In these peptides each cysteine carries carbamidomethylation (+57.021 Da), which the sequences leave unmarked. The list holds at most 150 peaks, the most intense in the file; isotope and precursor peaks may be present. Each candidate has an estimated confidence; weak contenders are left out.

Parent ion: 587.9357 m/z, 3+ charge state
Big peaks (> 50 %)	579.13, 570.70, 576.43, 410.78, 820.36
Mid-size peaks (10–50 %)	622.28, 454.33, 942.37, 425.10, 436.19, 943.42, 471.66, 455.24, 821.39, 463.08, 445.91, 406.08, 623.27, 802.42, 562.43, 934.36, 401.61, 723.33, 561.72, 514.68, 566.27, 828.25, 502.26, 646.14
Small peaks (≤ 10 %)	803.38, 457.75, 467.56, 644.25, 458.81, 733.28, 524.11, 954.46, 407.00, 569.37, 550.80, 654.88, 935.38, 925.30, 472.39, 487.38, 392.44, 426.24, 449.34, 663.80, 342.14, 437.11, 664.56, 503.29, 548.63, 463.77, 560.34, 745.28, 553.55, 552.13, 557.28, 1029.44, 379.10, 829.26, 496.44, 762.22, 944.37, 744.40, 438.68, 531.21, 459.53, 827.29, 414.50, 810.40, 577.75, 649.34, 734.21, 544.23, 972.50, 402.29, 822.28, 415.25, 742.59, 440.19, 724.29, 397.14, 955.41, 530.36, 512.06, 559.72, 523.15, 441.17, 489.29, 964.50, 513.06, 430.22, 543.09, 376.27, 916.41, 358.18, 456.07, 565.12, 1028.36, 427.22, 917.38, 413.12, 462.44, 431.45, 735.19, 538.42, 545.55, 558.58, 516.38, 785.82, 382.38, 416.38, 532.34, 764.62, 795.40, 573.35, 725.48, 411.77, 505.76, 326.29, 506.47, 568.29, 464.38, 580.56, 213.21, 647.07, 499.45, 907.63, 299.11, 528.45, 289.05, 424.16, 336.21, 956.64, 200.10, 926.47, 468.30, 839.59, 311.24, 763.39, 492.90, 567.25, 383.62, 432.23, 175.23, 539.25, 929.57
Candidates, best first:
1. FMNHNPSNPTWFNR	99%
Mods: none
Calculated monoisotopic mass: 1760.7842 Da
Explained intensity: 37%
Bonds covered: 6 of 13
Protein match: Transketolase (HNR31_003258, A0A7V9Z9A5)
Stretches of unproven order: F1-N5, P6-S7, F12-R14
Matched peaks:
410.78: y6(2+)
436.19: y3
437.11: y3 M+1
467.56: y7(2+)
471.66: b8(2+)
502.26: y8-H2O(2+) or a4
550.80: y9-H2O(2+)
561.72: b10-H2O(2+)
570.70: b10(2+)
622.28: y4
623.27: y4 M+1
644.25: b5
723.33: y5
733.28: y12-H2O(2+)
802.42: y6-H2O
820.36: y6
821.39: y6 M+1
828.25: b7
829.26: b7 M+1
934.36: y7
935.38: y7 M+1
942.37: b8
943.42: b8 M+1

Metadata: Taxon: Thermaerobacillus caldiproteolyticus. Experimental condition: strain: 1A02591; material: culture supernatant (secretome); medium: casein medium (0.3% casein, 0.2% yeast extract, artificial seawater, pH 7.5); time: 12 h growth at 55°C; extract: TCA/acetone precipitated proteins, trypsin digest; genome: JAEILW000000000. Enzyme: trypsin. Spectra were recorded on LTQ Orbitrap Elite using CID fragmentation. Fragment m/z values are accurate only to about 0.5.